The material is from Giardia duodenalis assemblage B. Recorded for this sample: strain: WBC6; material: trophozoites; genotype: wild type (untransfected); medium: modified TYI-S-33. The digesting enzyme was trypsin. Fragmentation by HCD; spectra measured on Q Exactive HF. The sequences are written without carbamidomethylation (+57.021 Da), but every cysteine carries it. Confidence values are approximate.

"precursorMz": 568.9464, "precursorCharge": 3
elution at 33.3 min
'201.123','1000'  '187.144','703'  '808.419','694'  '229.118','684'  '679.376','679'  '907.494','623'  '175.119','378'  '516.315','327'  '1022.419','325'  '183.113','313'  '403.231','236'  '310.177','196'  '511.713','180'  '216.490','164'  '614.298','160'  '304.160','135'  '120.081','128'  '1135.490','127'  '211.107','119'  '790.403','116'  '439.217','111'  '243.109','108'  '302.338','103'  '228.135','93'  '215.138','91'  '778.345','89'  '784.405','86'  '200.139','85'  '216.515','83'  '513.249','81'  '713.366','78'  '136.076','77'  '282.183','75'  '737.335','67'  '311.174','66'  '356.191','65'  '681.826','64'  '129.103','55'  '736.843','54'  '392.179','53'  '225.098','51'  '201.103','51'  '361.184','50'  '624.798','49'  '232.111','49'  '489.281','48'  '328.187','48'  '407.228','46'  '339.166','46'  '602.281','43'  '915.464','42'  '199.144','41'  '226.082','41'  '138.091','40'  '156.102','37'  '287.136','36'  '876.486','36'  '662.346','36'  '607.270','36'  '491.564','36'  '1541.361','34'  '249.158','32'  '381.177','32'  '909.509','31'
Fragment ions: 175.119 y1; 361.184 y3; 489.281 y4; 778.345 y6; 1022.419 y8; 511.713 y8++; 1135.490 y9; 624.798 y10++; 681.826 y11++; 215.138 b2; 736.843 y12-H2O++; 737.335 y12-NH3++; 187.144 a2; 356.191 internal LQN
Proposed peptide: TLQNLIDECEKADR (0.99)
Calculated mass: 1703.8148 Da; Share of listed intensity explained: 23%; Order taken from the database: T1-L2, D7-E8, C9-E10, A12-D13
Probably mixed in: EVVEYLVER/2 at m/z 568.30, with 229.118 b2; 304.160 y2; 328.187 b3; 403.231 y3; 516.315 y4; 679.376 y5; 808.419 y6; 907.494 y7